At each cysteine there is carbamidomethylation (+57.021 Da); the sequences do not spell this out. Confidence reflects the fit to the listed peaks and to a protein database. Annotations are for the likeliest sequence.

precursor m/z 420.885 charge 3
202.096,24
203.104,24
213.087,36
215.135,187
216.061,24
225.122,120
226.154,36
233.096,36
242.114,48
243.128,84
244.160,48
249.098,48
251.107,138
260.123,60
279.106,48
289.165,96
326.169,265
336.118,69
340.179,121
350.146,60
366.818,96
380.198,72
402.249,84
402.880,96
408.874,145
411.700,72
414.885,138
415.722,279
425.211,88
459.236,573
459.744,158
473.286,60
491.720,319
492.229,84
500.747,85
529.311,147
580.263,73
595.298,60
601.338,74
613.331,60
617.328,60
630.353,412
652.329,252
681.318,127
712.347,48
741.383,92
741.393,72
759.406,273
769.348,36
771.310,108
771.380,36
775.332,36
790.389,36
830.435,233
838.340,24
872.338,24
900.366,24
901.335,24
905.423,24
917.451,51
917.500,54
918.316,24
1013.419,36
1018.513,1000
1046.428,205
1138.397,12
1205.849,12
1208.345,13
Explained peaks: y4 (529.311) | y5 +T (630.353) | y6 +E (759.406) | y6++ (380.198) | y7 +A (830.435) | y7++ (415.722) | y8 +S (917.451) | y8++ (459.236) | y9 +T (1018.513) | y9+++ (340.179) | y2-H2O (226.154) | y5-NH3 (613.331) | y6-H2O (741.393) | y9-H2O++ (500.747) | b2-H2O (225.122) | b3-H2O (326.169) | a2 (215.135) | prec-H2O+++ (414.885) | internal-TSA-H2O (242.114) | internal-TSA (260.123)
Likeliest peptide: EITSAETERPK
Assignment confidence: very strong
Calculated monoisotopic mass: 1259.6357 Da | Backbone bonds with an ion: 6 of 10 | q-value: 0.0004 | Neutral mass: 1259.633 Da | Stretches of unproven order: E1-I2, E8-K11

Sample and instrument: Source species: Oncorhynchus mykiss. The sample: material: posterior intestinal mucosa; treatment: Yersinia ruckeri biotype 2 (A7959-11) bath exposure; time: 3 days post exposure; extract: FASP tryptic digest. Protease used: trypsin. Instrument for these spectra: TripleTOF 5600.